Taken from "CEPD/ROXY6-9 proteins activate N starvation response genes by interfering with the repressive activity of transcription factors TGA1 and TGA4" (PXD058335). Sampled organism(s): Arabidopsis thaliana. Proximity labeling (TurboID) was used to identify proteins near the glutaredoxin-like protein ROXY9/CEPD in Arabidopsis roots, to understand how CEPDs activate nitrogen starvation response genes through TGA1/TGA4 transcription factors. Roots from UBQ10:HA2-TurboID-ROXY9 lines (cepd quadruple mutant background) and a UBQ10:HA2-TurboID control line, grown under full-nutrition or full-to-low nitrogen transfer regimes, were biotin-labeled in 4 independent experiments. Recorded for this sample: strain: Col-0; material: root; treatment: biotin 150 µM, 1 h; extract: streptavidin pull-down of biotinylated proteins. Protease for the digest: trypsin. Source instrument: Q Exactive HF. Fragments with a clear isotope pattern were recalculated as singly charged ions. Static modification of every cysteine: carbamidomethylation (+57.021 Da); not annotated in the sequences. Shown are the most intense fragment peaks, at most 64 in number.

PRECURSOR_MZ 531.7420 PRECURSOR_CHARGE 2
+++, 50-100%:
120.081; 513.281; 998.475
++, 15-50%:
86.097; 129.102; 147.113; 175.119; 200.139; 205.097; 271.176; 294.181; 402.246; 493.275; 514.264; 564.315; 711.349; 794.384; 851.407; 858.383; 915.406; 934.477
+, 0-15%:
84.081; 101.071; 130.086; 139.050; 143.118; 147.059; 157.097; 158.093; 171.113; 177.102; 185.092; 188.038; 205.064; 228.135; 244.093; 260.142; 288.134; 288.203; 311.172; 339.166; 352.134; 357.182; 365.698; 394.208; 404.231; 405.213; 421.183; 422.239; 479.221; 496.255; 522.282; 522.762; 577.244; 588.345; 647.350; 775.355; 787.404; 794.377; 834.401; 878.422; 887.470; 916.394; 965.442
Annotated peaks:
* 147.11 = y1 +K
* 294.18 = y2 +F
* 422.24 = y3 +Q
* 493.28 = y4 +A
* 564.32 = y5 +A
* 711.35 = y6 +M[+15.9949]
* 858.38 = y7 +M[+15.9949]
* 915.41 = y8 +G
* 205.10 = b2 +FG
* 352.13 = b3 +M[+15.9949]
* 129.10 = y1-18
* 130.09 = y1-17
* 404.23 = y3-18
* 405.21 = y3-17
* 647.35 = y6-64
* 794.38 = y7-64
* 421.18 = y7-17^2
* 851.41 = y8-64
* 288.13 = b3-64
* 577.24 = b6-64
* 177.10 = a2
* 84.08 = immonium K-17
* 101.07 = immonium Q
* 120.08 = immonium F
Match: FGM[+15.9949]M[+15.9949]AAQFK
Probability correct: 99%
Modifications: oxidation on M3 and oxidation on M4 | Formula: C47H71N11O13S2 | Calculated mass: 1061.4674 Da | Mass error: +1.9 ppm | Intensity explained: 50% | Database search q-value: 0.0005 | Measured neutral mass: 1061.469 Da | Residues the ladder does not order: none